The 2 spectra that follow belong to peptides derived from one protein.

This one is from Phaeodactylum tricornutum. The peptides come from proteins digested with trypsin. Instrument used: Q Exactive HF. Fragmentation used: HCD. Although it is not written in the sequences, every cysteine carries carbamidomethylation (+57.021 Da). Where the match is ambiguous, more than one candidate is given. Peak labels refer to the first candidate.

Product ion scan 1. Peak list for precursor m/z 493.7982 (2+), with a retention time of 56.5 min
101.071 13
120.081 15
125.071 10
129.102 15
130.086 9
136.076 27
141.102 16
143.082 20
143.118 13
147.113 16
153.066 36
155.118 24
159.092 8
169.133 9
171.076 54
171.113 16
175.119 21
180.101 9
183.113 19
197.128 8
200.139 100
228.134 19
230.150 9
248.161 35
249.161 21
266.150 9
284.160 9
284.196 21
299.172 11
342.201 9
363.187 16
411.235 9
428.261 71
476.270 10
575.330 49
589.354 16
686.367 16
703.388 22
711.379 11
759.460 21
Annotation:
* 147.113 = y1 +K
* 248.161 = y2 +T
* 363.187 = y3 +D
* 476.270 = y4 +L
* 589.354 = y5 +L
* 759.460 = y7 +AV
* 228.134 = b2 +NI
* 299.172 = b3 +A
* 129.102 = y1-H2O
* 130.086 = y1-NH3
* 230.150 = y2-H2O
* 428.261 = y8-NH3++
* 200.139 = a2
* 284.196 = internal-IAV
* 342.201 = internal-LLD
Candidates: {"NIAVLLDTK": 0.99}

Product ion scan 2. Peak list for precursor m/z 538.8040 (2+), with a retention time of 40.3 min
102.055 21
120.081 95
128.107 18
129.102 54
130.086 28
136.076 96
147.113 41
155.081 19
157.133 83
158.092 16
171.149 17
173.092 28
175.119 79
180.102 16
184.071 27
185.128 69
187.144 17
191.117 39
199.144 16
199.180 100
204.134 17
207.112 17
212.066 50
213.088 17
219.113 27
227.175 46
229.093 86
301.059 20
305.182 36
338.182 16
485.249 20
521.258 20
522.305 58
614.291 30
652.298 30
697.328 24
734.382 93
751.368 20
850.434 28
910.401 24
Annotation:
* 147.113 = y1 +K
* 204.134 = y2 +G
* 305.182 = y3 +T
* 521.258 = y5 +SE
* 652.298 = y6 +M
* 751.368 = y7 +V
* 850.434 = y8 +V
* 227.175 = b2 +LI
* 129.102 = y1-H2O
* 130.086 = y1-NH3
* 199.180 = a2
* 102.055 = immonium E
Candidates: {"LIVVMSETGK": 0.99}

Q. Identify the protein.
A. Pyruvate kinase (PK4, Q2TSW7).

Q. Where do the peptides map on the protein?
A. NIAVLLDTK (92-100), LIVVMSETGK (416-425).

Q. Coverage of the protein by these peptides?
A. 19 of 539 residues covered (4%).